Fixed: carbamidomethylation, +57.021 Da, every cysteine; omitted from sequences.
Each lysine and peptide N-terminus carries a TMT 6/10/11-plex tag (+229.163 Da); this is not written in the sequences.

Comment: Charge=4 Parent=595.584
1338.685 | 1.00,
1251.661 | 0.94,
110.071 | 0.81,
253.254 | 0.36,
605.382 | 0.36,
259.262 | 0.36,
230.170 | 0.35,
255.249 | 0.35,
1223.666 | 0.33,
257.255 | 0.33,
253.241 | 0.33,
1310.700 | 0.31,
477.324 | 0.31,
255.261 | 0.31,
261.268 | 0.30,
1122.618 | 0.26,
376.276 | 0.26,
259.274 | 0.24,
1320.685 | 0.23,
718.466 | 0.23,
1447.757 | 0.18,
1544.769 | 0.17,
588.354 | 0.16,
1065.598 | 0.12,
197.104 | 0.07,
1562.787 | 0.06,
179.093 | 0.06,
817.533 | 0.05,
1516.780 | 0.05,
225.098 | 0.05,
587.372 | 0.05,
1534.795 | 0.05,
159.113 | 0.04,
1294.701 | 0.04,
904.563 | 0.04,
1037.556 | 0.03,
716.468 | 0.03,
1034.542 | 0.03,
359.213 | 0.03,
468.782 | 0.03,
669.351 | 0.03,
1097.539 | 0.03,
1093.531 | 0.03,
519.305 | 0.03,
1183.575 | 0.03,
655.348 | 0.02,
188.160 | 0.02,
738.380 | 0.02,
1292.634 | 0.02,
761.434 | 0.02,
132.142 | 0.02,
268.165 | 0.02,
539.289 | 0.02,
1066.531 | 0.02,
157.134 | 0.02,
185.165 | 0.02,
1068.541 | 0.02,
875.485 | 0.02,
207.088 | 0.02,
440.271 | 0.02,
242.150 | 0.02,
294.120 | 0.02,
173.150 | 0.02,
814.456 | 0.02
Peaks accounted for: {"y1+": 376.28, "y2+": 477.32, "y3+": 605.38, "y4+": 718.47, "y5+": 817.53, "y6+": 904.56, "b1+": 359.21, "b2+": 716.47, "b3++": 440.27, "b4++": 468.78, "b5+": 1065.60, "b6+": 1122.62, "b7+": 1251.66, "b8+": 1338.69, "b9++": 738.38, "b10+": 1562.79, "y3-H2O+": 587.37, "y3-NH3+": 588.35, "b8-H2O+": 1320.69, "b10-H2O+": 1544.77, "a7+": 1223.67, "a8+": 1310.70, "a10+": 1534.80, "internal-SH-CO": 197.10, "internal-SH-H2O": 207.09, "internal-SH": 225.10, "internal-IQ": 242.15, "immonium H": 110.07, "cleaved tag": 230.17}
Likeliest peptide: EKYGEGESHSVIQTK (0.99)
Intensity explained: 65%
Bonds covered: 14 of 14
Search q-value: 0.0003
Order taken from the database: none

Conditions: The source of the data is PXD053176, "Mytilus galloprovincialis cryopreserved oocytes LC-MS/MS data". In terms of species, the sample is from Mytilus galloprovincialis. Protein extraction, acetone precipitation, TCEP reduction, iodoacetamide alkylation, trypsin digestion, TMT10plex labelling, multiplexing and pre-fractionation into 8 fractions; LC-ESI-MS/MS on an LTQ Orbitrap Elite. Recorded for this sample: material: oocytes; multiplexed conditions: seawater control, DMSO 1.5 M, ethylene glycol 1.5 M, each cryoprotectant with flash freezing or monitored slow freezing; fraction: 4. The digest was prepared with trypsin. Run on LTQ Orbitrap Elite.